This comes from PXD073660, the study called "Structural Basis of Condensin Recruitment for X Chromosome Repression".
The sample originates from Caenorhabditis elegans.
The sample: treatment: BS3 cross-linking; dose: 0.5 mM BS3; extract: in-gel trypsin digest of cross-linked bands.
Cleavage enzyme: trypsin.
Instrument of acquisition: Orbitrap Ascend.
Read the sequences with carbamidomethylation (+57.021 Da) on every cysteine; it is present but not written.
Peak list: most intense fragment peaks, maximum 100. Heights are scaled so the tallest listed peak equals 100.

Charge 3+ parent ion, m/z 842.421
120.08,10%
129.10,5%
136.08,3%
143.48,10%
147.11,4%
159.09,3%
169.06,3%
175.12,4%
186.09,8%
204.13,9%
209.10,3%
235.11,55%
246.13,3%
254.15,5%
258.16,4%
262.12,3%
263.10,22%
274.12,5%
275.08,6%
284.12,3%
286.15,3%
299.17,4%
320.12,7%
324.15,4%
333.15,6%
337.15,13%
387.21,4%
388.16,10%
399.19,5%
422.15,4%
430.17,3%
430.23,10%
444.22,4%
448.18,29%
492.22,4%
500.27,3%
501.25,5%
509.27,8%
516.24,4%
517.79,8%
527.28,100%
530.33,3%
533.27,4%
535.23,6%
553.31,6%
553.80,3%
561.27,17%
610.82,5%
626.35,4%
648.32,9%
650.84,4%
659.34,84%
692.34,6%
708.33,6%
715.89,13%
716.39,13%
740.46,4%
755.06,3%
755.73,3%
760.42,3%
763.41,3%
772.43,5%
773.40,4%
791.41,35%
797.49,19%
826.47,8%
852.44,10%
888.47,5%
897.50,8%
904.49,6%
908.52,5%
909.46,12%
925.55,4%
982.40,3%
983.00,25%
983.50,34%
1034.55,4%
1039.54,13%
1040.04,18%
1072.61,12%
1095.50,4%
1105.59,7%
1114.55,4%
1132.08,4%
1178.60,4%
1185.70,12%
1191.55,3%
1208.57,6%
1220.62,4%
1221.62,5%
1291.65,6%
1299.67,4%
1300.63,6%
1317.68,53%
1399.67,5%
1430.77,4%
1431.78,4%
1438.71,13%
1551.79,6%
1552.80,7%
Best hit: DFGQIFNCLLPDAHASLVPPEGK
Estimated probability: 0.99
Alternative assignments: none found
Chemical formula: C114H173N29O34S
Calculated monoisotopic mass: 2524.2420 Da
Matched intensity: 75%
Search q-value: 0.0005
From protein: Mitotic chromosome and X-chromosome-associated protein mix-1 (mix-1, Q09591)
Position in protein: 1055-1077
Stretches of unproven order: D1-F2, S16-L17, P20-E21
Fragment matches: y1+ at 147.11, y2+ at 204.13, y4+ at 430.23, y5+ at 527.28, y6+ at 626.35, y8+ at 826.47, y9+ at 897.50, y10+ at 1034.55, y10++ at 517.79, y11+ at 1105.59, y11++ at 553.31, y12+ at 1220.62, y12++ at 610.82, y13+ at 1317.68, y13++ at 659.34, y14+ at 1430.77, y14++ at 715.89, y15++ at 772.43, y16++ at 852.44, y17++ at 909.46, y18++ at 983.00, y19++ at 1039.54, y21++ at 1132.08, y21+++ at 755.06, b2+ at 263.10, b3+ at 320.12, b4+ at 448.18, b5+ at 561.27, b6+ at 708.33, b8+ at 982.40, b9+ at 1095.50, b10+ at 1208.57, y1-H2O+ at 129.10, y5-H2O+ at 509.27, y13-H2O+ at 1299.67, b4-H2O+ at 430.17, b10-NH3+ at 1191.55, a2+ at 235.11, a5+ at 533.27, int. GQ at 186.09, int. AH at 209.10, int. CL-CO at 246.13, int. FN at 262.12, int. CL at 274.12, int. NC at 275.08, int. PDA at 284.12, int. GQI at 299.17, int. PPE at 324.15, int. FGQ at 333.15, int. CLL at 387.21, int. NCL at 388.16, int. FNC at 422.15, int. PDAHA at 492.22, int. NCLL at 501.25, int. IFNC at 535.23, imm. F at 120.08, y14++ iso1 at 716.39, y18++ iso1 at 983.50, y19++ iso1 at 1040.04, y12+ iso1 at 1221.62, y14+ iso1 at 1431.78